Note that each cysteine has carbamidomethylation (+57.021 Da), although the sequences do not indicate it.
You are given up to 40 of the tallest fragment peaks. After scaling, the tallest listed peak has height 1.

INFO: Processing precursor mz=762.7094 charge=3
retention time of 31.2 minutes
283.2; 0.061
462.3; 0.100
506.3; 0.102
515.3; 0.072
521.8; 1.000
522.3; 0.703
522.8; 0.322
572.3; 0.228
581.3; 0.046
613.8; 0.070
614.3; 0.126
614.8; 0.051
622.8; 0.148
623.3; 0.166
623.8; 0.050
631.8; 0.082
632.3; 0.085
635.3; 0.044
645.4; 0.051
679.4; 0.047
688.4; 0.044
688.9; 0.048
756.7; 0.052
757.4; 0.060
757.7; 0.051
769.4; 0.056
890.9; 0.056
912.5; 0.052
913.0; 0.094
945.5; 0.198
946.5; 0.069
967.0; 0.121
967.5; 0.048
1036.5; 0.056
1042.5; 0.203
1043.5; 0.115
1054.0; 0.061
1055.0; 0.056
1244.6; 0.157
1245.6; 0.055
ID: NTLDRWIDETPPVDQPSRF (confidence 90%)
Mods: none | Monoisotopic mass: 2285.1077 Da | Precursor error: -0.6 ppm | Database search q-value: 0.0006 | From protein: Serine/threonine-protein phosphatase 2A activator (PTPA, Q15257) | Protein positions: 117-135 | Taxon: Homo sapiens | Order taken from the database: N1-T10, P12-Q15, P16-F19
Fragment matches: 506.3 is y4; 945.5 is y8; 1042.5 is y9 +P; 521.8 is y9(2+); 1244.6 is b10; 622.8 is b10(2+); 890.9 is b15(2+); 913.0 is y15-18(2+); 613.8 is b10-18(2+); 572.3 is y10(2+) or b9(2+); 756.7 is p-18(3+); 946.5 is y8+i; 1043.5 is y9+i; 1245.6 is b10+i

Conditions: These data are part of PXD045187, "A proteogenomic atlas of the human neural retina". Organism of origin: Homo sapiens. Conditions of this sample: material: neural retina; clinical group: healthy (no visual impairment). enzyme=chymotrypsin. Data acquired on timsTOF Pro 2. Expect fragment mass errors of up to 0.5 m/z.